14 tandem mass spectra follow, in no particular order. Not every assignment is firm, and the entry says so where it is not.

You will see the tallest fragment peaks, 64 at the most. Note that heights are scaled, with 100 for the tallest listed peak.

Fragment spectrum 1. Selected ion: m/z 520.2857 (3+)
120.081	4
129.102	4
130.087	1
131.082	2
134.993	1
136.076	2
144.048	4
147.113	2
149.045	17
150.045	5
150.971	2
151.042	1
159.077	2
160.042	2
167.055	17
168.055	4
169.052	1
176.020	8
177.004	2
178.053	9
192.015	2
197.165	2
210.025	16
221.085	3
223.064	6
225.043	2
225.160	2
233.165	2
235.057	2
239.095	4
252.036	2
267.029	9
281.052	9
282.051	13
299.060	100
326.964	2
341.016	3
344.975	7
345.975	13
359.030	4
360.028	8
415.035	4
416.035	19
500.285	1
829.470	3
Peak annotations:
m/z 147.11: y1
m/z 829.47: y8
m/z 159.08: b2
m/z 129.10: y1-H2O
m/z 130.09: y1-NH3
m/z 131.08: a2
Peptide matches:
1. TGNTDKLGLENVGIK (prob. 60%)
2. something else (prob. 40%)
Precursor neutral mass: 1557.835 Da

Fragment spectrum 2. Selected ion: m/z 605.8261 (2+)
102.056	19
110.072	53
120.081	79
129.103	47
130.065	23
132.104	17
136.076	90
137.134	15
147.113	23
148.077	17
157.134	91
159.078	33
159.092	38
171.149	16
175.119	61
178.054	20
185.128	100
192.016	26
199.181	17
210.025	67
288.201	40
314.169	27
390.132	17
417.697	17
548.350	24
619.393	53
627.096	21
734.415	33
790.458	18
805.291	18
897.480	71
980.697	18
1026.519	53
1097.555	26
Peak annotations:
m/z 175.12: y1
m/z 288.20: y2
m/z 548.35: y4
m/z 619.39: y5
m/z 734.42: y6
m/z 897.48: y7
m/z 1026.52: y8
m/z 1097.56: y9
m/z 185.13: b2
m/z 314.17: b3
m/z 157.13: a2
m/z 102.06: imm(E)
m/z 120.08: imm(F)
m/z 136.08: imm(Y)
Peptide matches:
1. IAEYDALFIR (prob. 99%)
Precursor neutral mass: 1209.638 Da

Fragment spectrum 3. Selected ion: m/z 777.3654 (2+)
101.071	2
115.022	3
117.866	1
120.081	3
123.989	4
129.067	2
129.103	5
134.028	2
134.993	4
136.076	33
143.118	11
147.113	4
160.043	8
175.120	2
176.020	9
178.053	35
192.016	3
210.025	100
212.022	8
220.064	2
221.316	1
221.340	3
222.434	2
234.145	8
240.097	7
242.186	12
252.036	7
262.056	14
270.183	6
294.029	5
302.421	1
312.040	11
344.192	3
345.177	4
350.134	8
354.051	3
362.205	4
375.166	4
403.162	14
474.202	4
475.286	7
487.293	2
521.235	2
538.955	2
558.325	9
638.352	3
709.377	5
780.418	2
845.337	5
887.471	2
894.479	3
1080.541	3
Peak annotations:
m/z 147.11: y1
m/z 234.15: y2
m/z 362.21: y3
m/z 475.29: y4
m/z 638.35: y5
m/z 709.38: y6
m/z 780.42: y7
m/z 894.48: y8
m/z 1080.54: y10
m/z 240.10: b2
m/z 403.16: b3
m/z 474.20: b4
m/z 845.34: b8
m/z 129.10: y1-H2O
m/z 344.19: y3-H2O
m/z 345.18: y3-NH3
m/z 375.17: a3
m/z 350.13: int(YAD)
m/z 101.07: imm(Q)
m/z 136.08: imm(Y)
Peptide matches:
1. (pyro)-QQYADANAAYLQSK (prob. 99%)
Precursor neutral mass: 1552.716 Da

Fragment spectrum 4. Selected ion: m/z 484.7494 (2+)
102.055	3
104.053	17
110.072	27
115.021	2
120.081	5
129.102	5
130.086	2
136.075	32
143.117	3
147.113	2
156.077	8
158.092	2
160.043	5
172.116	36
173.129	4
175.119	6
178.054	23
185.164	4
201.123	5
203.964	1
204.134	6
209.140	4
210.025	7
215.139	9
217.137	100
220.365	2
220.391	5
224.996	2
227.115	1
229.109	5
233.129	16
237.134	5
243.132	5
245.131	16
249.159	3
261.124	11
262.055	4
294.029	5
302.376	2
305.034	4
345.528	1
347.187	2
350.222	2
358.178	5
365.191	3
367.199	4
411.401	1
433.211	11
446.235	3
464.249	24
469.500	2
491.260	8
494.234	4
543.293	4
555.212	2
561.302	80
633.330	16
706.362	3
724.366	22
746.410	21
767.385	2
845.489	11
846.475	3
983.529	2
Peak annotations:
m/z 147.11: y1
m/z 204.13: y2
m/z 367.20: y3
m/z 464.25: y4
m/z 561.30: y5
m/z 724.37: y6
m/z 245.13: b2
m/z 129.10: y1-H2O
m/z 130.09: y1-NH3
m/z 217.14: a2
m/z 233.13: int(YP-CO)
m/z 261.12: int(YP)
m/z 358.18: int(YPP)
m/z 104.05: imm(M)
m/z 136.08: imm(Y)
Peptide matches:
1. MIYPPYGK (prob. 99%)
Precursor neutral mass: 967.484 Da

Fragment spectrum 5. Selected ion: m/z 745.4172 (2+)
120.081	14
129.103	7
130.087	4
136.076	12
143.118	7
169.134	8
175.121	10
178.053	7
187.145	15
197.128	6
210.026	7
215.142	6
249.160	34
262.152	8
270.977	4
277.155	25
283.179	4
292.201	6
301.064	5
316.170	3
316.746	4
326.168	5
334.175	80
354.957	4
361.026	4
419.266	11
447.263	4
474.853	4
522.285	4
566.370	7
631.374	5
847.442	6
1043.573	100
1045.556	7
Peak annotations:
m/z 175.12: y1
m/z 631.37: y5
m/z 847.44: y7
m/z 1043.57: y9
m/z 522.29: y9++
m/z 277.16: b2
m/z 334.18: b3
m/z 447.26: b4
m/z 316.17: b3-H2O
m/z 249.16: a2
m/z 419.27: a4
m/z 169.13: int(PV-CO)
m/z 197.13: int(PV)
m/z 136.08: imm(Y)
Peptide matches:
1. IYGIPVTDLETLR (prob. 99%)
Precursor neutral mass: 1488.820 Da

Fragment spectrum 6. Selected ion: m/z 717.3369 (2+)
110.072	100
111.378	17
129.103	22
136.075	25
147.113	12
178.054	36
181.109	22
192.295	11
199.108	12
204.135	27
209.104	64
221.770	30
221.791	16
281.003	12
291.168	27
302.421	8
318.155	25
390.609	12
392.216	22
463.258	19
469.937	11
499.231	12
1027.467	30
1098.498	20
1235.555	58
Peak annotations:
m/z 147.11: y1
m/z 204.14: y2
m/z 291.17: y3
m/z 392.22: y4
m/z 463.26: y5
m/z 1027.47: y10
m/z 1098.50: y11
m/z 1235.56: y12
m/z 199.11: b2
m/z 129.10: y1-H2O
m/z 318.16: b3-H2O
m/z 181.11: int(HA-CO)
m/z 209.10: int(HA)
m/z 110.07: imm(H)
m/z 136.08: imm(Y)
Peptide matches:
1. TPHASADQYATSGK (prob. 99%)
Precursor neutral mass: 1432.659 Da

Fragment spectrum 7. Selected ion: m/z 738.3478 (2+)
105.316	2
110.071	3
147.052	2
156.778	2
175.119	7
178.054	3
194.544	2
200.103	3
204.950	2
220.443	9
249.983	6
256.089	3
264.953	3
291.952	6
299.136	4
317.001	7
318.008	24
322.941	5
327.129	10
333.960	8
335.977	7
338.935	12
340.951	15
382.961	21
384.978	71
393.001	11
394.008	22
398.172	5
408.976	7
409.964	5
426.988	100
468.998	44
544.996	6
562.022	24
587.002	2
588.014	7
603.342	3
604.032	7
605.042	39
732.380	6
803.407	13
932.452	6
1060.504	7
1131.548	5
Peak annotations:
m/z 175.12: y1
m/z 603.34: y4
m/z 732.38: y5
m/z 803.41: y6
m/z 932.45: y7
m/z 1060.50: y8
m/z 1131.55: y9
m/z 256.09: b3-H2O
m/z 327.13: b4-H2O
m/z 398.17: b5-H2O
Peptide matches:
1. ESGAAQEAEWNKR (prob. 90%)
Precursor neutral mass: 1474.681 Da

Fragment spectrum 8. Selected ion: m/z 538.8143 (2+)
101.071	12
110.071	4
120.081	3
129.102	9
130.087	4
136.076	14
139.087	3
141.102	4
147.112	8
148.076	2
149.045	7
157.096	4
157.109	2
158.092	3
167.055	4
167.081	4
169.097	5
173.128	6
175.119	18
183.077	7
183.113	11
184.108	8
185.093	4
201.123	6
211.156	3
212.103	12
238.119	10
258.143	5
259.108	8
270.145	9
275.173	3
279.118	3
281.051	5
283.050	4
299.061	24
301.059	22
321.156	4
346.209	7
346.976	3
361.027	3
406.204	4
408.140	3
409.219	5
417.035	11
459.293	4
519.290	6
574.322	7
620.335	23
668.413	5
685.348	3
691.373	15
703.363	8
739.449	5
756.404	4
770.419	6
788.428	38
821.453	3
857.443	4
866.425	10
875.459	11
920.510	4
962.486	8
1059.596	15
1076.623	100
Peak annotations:
m/z 175.12: y1
m/z 409.22: y3
m/z 821.45: y7
m/z 920.51: y8
m/z 668.41: b6
m/z 739.45: b7
m/z 157.11: y1-H2O
m/z 158.09: y1-NH3
m/z 321.16: y2-NH3
m/z 1076.62: parent
m/z 136.08: imm(Y)
Peptide matches:
1. RVIVAEAYR (prob. 90%)
Precursor neutral mass: 1075.614 Da

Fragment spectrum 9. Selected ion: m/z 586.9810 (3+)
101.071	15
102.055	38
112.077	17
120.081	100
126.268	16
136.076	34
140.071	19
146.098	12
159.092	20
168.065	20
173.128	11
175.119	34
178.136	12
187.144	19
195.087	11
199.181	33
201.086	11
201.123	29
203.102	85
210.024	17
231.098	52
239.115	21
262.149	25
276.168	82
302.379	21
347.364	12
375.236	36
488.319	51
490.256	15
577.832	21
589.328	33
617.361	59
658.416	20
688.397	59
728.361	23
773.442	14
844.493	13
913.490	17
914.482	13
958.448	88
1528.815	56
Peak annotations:
m/z 175.12: y1
m/z 262.15: y2
m/z 375.24: y3
m/z 488.32: y4
m/z 617.36: y5
m/z 688.40: y6
m/z 1528.82: y13
m/z 231.10: b2
m/z 958.45: b8
m/z 203.10: a2
m/z 173.13: int(IS-CO)
m/z 201.09: int(AE)
m/z 201.12: int(IS)
m/z 102.06: imm(E)
Peptide matches:
1. TEEVRVEDIAEIISR (prob. 99%)
Precursor neutral mass: 1757.921 Da

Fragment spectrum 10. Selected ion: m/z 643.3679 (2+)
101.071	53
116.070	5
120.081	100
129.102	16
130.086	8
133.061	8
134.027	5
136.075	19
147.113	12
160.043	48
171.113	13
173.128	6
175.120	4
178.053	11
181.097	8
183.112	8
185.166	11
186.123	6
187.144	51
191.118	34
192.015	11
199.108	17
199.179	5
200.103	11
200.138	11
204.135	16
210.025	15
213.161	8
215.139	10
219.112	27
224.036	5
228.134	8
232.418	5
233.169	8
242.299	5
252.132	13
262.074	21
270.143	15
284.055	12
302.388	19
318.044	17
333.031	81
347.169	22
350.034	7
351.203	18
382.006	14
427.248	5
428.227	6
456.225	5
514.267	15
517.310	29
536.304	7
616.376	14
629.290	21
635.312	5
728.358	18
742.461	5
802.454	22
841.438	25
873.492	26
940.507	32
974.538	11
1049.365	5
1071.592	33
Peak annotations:
m/z 175.12: y1
m/z 517.31: y5
m/z 616.38: y6
m/z 802.45: y7
m/z 873.49: y8
m/z 974.54: y9
m/z 1071.59: y10
m/z 536.30: y10++
m/z 215.14: b2
m/z 187.14: a2
Peptide matches:
1. TLPTAWVGALTR (prob. 99%)
Precursor neutral mass: 1284.721 Da

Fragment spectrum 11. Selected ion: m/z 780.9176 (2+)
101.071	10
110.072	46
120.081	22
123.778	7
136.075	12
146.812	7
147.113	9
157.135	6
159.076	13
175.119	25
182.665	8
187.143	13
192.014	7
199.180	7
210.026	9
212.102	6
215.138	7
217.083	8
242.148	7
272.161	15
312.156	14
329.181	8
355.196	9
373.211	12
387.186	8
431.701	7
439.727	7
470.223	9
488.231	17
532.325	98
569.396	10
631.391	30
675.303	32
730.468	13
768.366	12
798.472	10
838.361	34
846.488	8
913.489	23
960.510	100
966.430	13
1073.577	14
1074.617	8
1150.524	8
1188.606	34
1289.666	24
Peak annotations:
m/z 175.12: y1
m/z 532.33: y4
m/z 631.39: y5
m/z 730.47: y6
m/z 960.51: y8
m/z 1188.61: y10
m/z 1289.67: y11
m/z 159.08: b2
m/z 272.16: b3
m/z 373.21: b4
m/z 488.23: b5
m/z 355.20: b4-H2O
m/z 470.22: b5-H2O
m/z 187.14: int(LT-CO)
m/z 215.14: int(LT)
m/z 217.08: int(TD)
m/z 387.19: int(GLTD)
m/z 120.08: imm(F)
Peptide matches:
1. TGLTDIDDVVPFIR (prob. 99%)
Precursor neutral mass: 1559.821 Da

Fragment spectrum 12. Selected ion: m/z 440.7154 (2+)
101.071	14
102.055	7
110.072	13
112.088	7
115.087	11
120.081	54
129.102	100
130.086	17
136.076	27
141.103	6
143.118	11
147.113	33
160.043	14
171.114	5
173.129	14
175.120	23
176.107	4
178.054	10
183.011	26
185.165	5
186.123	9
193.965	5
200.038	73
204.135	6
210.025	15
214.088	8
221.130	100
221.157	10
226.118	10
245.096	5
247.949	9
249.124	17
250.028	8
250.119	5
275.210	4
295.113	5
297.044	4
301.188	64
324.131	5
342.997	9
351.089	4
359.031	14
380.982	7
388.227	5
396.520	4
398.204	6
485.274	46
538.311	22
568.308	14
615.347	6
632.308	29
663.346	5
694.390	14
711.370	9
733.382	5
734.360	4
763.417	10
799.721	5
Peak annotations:
m/z 147.11: y1
m/z 204.14: y2
m/z 301.19: y3
m/z 485.27: y5
m/z 632.31: y6
m/z 249.12: b2
m/z 129.10: y1-H2O
m/z 130.09: y1-NH3
m/z 186.12: y2-H2O
m/z 568.31: y6-CH4SO
m/z 221.13: a2
m/z 120.08: imm(F)
Peptide matches:
1. TFM(ox)PSPGK (prob. 99%)
Precursor neutral mass: 879.416 Da

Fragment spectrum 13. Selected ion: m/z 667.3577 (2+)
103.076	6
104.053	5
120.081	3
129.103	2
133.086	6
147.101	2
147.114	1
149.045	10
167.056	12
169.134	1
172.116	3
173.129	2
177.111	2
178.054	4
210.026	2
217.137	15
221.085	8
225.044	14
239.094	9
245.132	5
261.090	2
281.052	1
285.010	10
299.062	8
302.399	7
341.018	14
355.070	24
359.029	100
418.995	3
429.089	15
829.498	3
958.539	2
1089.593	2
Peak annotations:
m/z 147.11: y1
m/z 829.50: y7
m/z 958.54: y8
m/z 1089.59: y9
m/z 245.13: b2
m/z 129.10: y1-H2O
m/z 217.14: a2
m/z 104.05: imm(M)
Peptide matches:
1. MLMEIEDVILK (prob. 90%)
Precursor neutral mass: 1332.701 Da

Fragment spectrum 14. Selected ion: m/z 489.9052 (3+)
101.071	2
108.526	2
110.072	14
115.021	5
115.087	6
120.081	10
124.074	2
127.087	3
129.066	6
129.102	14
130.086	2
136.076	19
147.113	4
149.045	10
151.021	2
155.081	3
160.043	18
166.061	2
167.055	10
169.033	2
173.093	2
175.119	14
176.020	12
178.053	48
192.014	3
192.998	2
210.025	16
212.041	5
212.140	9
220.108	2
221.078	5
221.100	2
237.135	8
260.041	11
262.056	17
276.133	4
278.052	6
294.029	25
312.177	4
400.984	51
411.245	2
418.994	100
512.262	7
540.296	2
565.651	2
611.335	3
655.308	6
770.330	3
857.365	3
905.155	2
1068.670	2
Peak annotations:
m/z 175.12: y1
m/z 312.18: y2
m/z 411.25: y3
m/z 540.30: y4
m/z 655.31: y5
m/z 770.33: y6
m/z 857.37: y7
m/z 237.14: b2
m/z 512.26: b5
m/z 611.34: b6
m/z 110.07: imm(H)
m/z 120.08: imm(F)
Peptide matches:
1. VHGAFVSDDEVHR (prob. 90%)
Precursor neutral mass: 1466.694 Da

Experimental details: Digested with trypsin. For these measurements the instrument was Orbitrap Fusion. Fragment m/z values are singly charged equivalents where a charge could be assigned, and as recorded otherwise.